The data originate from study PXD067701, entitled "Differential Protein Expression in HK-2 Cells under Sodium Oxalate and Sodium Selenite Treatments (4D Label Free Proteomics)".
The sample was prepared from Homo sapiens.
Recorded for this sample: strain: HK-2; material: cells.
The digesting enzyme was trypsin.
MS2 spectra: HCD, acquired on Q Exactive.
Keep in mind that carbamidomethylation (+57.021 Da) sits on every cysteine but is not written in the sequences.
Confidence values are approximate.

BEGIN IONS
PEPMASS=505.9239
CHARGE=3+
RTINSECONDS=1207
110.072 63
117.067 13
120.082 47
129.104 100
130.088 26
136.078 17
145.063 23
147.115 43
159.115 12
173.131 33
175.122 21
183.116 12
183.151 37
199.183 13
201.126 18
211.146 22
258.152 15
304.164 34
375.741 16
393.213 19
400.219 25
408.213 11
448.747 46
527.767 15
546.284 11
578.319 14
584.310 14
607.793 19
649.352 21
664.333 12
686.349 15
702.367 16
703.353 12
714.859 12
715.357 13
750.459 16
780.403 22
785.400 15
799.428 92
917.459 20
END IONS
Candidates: {"SGGFLHHMAGLSSSK": "99%"}
Formula: C65H102N20O20S | Matched intensity: 47% | Bond coverage: 10 of 14 | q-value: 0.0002 | Protein: Polymerase delta-interacting protein 3 (POLDIP3, Q9BY77) | Position in protein: 204-218 | Termini: one end was not made by the enzyme | Residues the ladder does not order: G3-F4, G10-L11
Assignments:
| m/z | ion |
|---|---|
| 110.07 | imm. H |
| 117.07 | a2 |
| 120.08 | imm. F |
| 129.10 | y1-H2O |
| 130.09 | y1-NH3 |
| 145.06 | b2 |
| 147.12 | y1 |
| 408.21 | y4 |
| 527.77 | y10++ |
| 578.32 | y6 |
| 584.31 | y11++ |
| 649.35 | y7 |
| 686.35 | y13++ |
| 714.86 | y14++ |
| 715.36 | y14++ 13C |
| 780.40 | y8 |
| 917.46 | y9 |